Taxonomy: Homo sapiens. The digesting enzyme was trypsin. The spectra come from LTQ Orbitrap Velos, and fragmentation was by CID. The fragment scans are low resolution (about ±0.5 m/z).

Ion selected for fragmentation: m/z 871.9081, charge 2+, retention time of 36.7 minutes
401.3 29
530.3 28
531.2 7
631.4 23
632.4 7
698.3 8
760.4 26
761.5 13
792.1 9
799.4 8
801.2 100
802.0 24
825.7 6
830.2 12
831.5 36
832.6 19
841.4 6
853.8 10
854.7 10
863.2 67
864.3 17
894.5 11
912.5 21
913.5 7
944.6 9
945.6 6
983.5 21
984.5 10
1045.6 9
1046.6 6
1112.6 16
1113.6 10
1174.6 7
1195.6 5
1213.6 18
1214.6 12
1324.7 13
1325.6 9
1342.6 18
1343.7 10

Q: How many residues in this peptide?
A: Its length is 16 residues.

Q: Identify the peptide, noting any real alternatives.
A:
* AAPEEAETLAETEPER - 99%

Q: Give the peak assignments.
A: y3 at 401.3; y4 at 530.3; y4 13C at 531.2; y5 at 631.4; y5 13C at 632.4; b7 at 698.3; y6 at 760.4; y6 13C at 761.5; y14-H2O++ at 792.1; b8 at 799.4; y14++ at 801.2; y7 at 831.5; y7 13C at 832.6; parent-H2O++ at 863.2; b9-H2O at 894.5; b9 at 912.5; b9 13C at 913.5; y8 at 944.6; y8 13C at 945.6; b10 at 983.5; b10 13C at 984.5; y9 at 1045.6; y9 13C at 1046.6; b11 at 1112.6; b11 13C at 1113.6; y10 at 1174.6; b12-H2O at 1195.6; b12 at 1213.6; b12 13C at 1214.6; b13-H2O at 1324.7; b13-H2O 13C at 1325.6; b13 at 1342.6; b13 13C at 1343.7

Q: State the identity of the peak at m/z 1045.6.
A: What appears at m/z 1045.6 is y9, namely the last 9 residues (TLAETEPER), charge 1+.

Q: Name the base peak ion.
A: m/z: 801.2 | Ion: y14++ | Description: the last 14 residues (PEEAETLAETEPER), charge 2+